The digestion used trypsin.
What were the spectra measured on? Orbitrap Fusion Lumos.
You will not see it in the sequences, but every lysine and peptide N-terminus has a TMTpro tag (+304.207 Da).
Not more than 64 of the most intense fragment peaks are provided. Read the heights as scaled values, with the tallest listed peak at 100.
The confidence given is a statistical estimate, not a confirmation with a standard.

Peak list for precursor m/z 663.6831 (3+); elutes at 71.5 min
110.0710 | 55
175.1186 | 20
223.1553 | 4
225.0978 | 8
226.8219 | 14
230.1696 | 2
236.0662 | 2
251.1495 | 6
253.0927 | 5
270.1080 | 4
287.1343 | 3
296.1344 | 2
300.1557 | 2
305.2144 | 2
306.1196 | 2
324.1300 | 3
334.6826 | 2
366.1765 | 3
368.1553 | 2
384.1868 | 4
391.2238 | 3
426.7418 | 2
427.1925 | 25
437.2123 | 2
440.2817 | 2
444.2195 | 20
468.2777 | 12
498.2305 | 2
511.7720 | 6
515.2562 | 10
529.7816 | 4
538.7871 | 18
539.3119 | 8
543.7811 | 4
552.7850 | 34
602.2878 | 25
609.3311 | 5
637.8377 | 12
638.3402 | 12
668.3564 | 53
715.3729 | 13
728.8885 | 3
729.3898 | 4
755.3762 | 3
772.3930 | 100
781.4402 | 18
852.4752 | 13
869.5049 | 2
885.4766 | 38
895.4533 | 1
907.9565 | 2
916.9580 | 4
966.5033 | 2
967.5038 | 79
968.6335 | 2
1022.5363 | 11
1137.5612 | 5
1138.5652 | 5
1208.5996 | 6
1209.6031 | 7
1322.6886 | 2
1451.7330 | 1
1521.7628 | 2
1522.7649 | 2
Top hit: YAEIADHLGLSAPGDR
Probability correct: 0.99
Formula: C81[13C]7H138N22[15N]2O28
Mass error: -0.7 ppm
Cleavages seen: 13 of 15
Precursor neutral mass: 1988.027 Da
Peak identities: 110.0710 (imm(H)), 175.1186 (y1), 223.1553 (internal-HL-CO), 225.0978 (internal-DH-CO), 251.1495 (internal-HL), 253.0927 (internal-DH), 270.1080 (internal-PGD), 300.1557 (internal-IAD), 305.2144 (whole tag), 324.1300 (internal-ADH), 366.1765 (internal-DHL), 427.1925 (y4-NH3), 437.2123 (internal-IADH), 440.2817 (a1), 444.2195 (y4), 468.2777 (b1), 498.2305 (y5-NH3), 511.7720 (y10²⁺), 515.2562 (y5), 539.3119 (b2), 543.7811 (b7-H2O²⁺), 552.7850 (b7²⁺), 602.2878 (y6), 609.3311 (b8²⁺), 637.8377 (b9²⁺), 638.3402 (b9²⁺+i), 668.3564 (b3), 715.3729 (y7), 728.8885 (b11-H2O²⁺), 729.3898 (b11-H2O²⁺+i), 772.3930 (y8), 781.4402 (b4), 852.4752 (b5), 885.4766 (y9), 907.9565 (b15²⁺), 967.5038 (b6), 1022.5363 (y10), 1137.5612 (y11), 1138.5652 (y11+i), 1208.5996 (y12), 1209.6031 (y12+i), 1521.7628 (y15), 1522.7649 (y15+i)